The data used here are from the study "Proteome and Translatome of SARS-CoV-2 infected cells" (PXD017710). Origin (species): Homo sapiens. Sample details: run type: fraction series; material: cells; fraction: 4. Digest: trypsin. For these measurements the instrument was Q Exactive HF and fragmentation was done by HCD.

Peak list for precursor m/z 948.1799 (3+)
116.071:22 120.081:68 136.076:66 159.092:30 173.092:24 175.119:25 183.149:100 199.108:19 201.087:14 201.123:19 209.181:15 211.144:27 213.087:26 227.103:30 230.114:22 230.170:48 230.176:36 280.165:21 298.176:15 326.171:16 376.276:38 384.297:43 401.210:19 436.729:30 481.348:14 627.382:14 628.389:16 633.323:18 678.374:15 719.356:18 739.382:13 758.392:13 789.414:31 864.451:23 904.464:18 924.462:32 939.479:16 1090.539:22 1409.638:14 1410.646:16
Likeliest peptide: (+229.16)-SMGGAVSAAELLEVGILDEQAVQGLR
Posterior probability: 0.60
Observed mass: 2841.518 Da
Fragment matches: y1 at 175.119, cleaved tag at 230.170, b5 at 633.323, b10 at 1090.539